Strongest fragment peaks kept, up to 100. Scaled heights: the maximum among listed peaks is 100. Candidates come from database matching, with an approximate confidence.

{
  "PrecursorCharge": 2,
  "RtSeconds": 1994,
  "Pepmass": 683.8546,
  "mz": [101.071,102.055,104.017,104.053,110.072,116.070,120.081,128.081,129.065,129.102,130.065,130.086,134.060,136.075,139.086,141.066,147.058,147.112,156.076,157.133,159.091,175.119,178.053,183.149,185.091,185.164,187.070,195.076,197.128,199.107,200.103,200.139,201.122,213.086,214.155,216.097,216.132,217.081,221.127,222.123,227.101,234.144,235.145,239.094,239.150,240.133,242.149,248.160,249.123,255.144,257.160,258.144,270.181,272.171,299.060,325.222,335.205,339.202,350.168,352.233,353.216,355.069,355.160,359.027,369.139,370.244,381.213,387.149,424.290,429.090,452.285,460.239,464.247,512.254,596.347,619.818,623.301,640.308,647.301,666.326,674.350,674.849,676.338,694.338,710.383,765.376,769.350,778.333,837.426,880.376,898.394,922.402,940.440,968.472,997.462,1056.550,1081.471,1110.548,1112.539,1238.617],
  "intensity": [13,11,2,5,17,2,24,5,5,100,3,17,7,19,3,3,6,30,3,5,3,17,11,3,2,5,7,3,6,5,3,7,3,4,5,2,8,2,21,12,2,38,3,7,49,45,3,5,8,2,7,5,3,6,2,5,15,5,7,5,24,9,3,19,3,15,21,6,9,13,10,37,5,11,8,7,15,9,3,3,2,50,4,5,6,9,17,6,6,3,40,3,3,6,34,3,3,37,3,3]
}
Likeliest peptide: QKLVEEQMFSK
Est. probability: 99%
Modifications: none | Calculated monoisotopic mass: 1365.6962 Da | Precursor error: -1.2 ppm | Intensity explained: 58% | Cleavages seen: 10 of 10 | Species: Homo sapiens | Observed mass: 1365.695 Da | Order not fixed by the main ion series: none
Fragment annotation:
101.071  a1
102.055  imm E
104.053  imm M
120.081  imm F
129.102  y1-H2O
130.086  y1-NH3
147.112  y1
216.132  y2-H2O
234.144  y2
239.150  b2-H2O
240.133  b2-NH3
257.160  b2
352.233  b3-H2O
353.216  b3-NH3
369.139  int. EEQ-H2O
370.244  b3
381.213  y3
387.149  int. EEQ
452.285  b4-NH3
512.254  y4
619.818  y10²⁺
640.308  y5
674.849  precursor-H2O²⁺
769.350  y6
898.394  y7
997.462  y8
1110.548  y9

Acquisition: Organism of origin: Homo sapiens. Sample details: material: ejaculated spermatozoa. Protein digestion was performed with trypsin. The data were collected using HCD fragmentation.